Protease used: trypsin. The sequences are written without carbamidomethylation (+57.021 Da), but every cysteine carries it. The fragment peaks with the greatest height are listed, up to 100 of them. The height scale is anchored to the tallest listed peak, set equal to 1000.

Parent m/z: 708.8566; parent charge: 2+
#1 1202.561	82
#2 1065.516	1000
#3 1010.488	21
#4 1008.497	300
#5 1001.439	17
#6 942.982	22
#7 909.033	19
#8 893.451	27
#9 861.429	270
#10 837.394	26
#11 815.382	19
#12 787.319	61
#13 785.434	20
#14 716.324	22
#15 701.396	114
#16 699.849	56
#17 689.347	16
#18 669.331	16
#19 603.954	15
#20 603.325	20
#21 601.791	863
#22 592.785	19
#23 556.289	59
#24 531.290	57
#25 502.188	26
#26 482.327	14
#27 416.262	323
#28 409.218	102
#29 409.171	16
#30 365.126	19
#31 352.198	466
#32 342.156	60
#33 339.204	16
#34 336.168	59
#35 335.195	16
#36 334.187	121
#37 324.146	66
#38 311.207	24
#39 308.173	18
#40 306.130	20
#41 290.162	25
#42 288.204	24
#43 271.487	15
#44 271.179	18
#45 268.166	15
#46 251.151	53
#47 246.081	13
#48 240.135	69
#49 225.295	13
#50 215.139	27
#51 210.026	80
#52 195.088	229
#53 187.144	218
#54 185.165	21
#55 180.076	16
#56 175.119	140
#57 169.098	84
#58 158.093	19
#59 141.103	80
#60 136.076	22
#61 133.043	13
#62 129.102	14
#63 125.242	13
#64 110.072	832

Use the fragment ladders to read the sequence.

The neutral mass calculated from the precursor m/z 708.8566 and charge 2+ is 1415.699 Da.

Start at 19.018 (water plus a proton) and follow the y series from the C-terminus:
y1 175.119: +156.101 = R
y2 288.204: +113.085 = L/I
y3 416.262: +128.058 = Q
y4 531.290: +115.028 = D
y6 701.396: +170.106 = a gap (could be A + V, or G + L/I, in either order)
y7 861.429: +160.033 = C(+57.02)
y8 1008.497: +147.068 = F
y9 1065.516: +57.019 = G
y10 1202.561: +137.045 = H
Subtracting the last y ion from MH+: 214.14 = a gap (could be L/I + T, in either order)

Series: b; read from: N-terminus; start: a proton (1.007):
b2 215.139: +214.132 = a gap (could be L/I + T, in either order)
b3 352.198: +137.059 = H
b4 409.218: +57.020 = G
b5 556.289: +147.071 = F
b6 716.324: +160.035 = C(+57.02)
b7 815.382: +99.058 = V
b9 1001.439: +186.057 = a gap (could be A + D, or E + G, in either order)
Interval from the last b ion to the full peptide (MH+ less H2O): 397.26 = a stretch of undetermined residues

The complement of y 531.290 lies 71.04 from b 815.382: A

Putting the steps together: (214.132 Da)HGFCVADQLR. This is not a full sequence. Mass does not tell L from I, so L stands for either.

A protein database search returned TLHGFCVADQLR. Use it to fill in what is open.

TL accounts for the 214.132 gap (calc. 214.132).
Whole peptide: calculated 1415.698 Da, measured 1415.699.

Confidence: 99%
Marked peaks:
| m/z | ion |
|---|---|
| 110.072 | immonium H |
| 133.043 | immonium C(cam) |
| 158.093 | y1-NH3 |
| 175.119 | y1 |
| 187.144 | a2 |
| 195.088 | int(HG) |
| 215.139 | b2 |
| 251.151 | int(LH) |
| 271.179 | y2-NH3 |
| 288.204 | y2 |
| 308.173 | int(LHG) |
| 334.187 | b3-H2O |
| 342.156 | int(HGF) |
| 352.198 | b3 |
| 365.126 | int(GFC) |
| 409.218 | b4 |
| 416.262 | y3 |
| 502.188 | int(HGFC) |
| 531.290 | y4 |
| 556.289 | b5 |
| 592.785 | y10-H2O^2 |
| 601.791 | y10^2 |
| 699.849 | prec-H2O^2 |
| 701.396 | y6 |
| 716.324 | b6 |
| 815.382 | b7 |
| 861.429 | y7 |
| 1001.439 | b9 |
| 1008.497 | y8 |
| 1065.516 | y9 |
| 1202.561 | y10 |